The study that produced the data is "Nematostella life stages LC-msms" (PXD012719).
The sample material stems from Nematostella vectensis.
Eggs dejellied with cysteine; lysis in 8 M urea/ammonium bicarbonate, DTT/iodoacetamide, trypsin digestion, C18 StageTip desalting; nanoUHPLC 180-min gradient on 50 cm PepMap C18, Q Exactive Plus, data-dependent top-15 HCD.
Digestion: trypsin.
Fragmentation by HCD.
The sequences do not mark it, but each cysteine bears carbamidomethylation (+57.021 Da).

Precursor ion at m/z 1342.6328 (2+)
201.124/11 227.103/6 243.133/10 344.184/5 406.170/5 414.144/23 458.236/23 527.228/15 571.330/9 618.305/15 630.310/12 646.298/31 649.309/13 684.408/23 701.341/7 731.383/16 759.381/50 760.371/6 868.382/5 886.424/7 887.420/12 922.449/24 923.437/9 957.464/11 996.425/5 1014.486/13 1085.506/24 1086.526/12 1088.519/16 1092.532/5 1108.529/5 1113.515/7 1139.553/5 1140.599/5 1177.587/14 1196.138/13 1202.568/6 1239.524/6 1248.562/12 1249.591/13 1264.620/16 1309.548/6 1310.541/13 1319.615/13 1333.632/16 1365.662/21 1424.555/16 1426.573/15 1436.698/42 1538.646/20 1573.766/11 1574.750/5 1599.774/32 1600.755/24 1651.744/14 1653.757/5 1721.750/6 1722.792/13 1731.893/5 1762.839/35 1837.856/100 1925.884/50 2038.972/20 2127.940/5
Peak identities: y4 458.236; y5 +L 571.330; y6 +I 684.408; y10 1177.587; y11 +S 1264.620; y12 +T 1365.662; y13 +A 1436.698; y14 +Y 1599.774; y15 +Y 1762.839; y16 +Y 1925.884; y17 +L 2038.972; y18++ +H 1088.519; b5 646.298; b6 +L 759.381; b7 +Y 922.449; b8 +Y 1085.506; b9 +Y 1248.562; b10 +A 1319.615; a5 618.305; a6 731.383; parent-H2O++ 1333.632; int PE 227.103
Proposed peptides: {"FFVDHLYYYATSYTNDILGPER": "99%"}
Molecular formula: C127H174N28O37 | Calculated mass: 2683.2595 Da | Error: -3.1 ppm | Bond coverage: 12 of 21 | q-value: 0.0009 | Observed mass: 2683.251 Da | Order taken from the database: F1-D4, Y13-D16, G19-R22